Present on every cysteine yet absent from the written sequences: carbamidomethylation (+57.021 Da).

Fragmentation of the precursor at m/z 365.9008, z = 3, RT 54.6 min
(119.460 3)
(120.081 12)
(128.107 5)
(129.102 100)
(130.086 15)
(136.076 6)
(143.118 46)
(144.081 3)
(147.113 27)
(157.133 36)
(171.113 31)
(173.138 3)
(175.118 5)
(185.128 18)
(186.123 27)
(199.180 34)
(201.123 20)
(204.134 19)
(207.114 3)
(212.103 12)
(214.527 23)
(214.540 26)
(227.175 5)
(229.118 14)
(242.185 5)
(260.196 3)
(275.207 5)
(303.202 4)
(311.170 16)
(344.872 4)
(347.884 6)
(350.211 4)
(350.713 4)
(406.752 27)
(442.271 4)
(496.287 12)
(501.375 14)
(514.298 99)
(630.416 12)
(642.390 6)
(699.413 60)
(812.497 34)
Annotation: {"129.10": "y1-H2O", "514.30": "y5", "699.41": "y7", "143.12": "a2", "157.13": "int. AI-CO", "199.18": "int. IL-CO", "812.50": "y8", "171.11": "b2", "186.12": "y2-H2O", "406.75": "y8^2", "147.11": "y1", "204.13": "y2", "185.13": "int. AI", "311.17": "int. PNV", "130.09": "y1-NH3", "212.10": "int. PN", "642.39": "y6", "227.18": "int. IL", "303.20": "y3", "350.21": "y7^2"}
Proposed sequence: VAILGKPNVGK [almost certain, 99%]
Modified residues: none
Chemical formula: C50H90N14O13
Matched intensity: 76%
Cleavages seen: 8 of 10
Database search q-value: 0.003
Residues whose order the peaks leave open: V1-A2, P7-N8

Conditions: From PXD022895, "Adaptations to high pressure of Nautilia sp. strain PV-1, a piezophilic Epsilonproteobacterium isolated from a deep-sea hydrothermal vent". Material from Nautilia sp. PV-1 was analysed. Experimental condition: strain: PV-1; material: cells; genome: NZ_CP026530. Proteolysis was carried out with trypsin. Instrument | Q Exactive HF.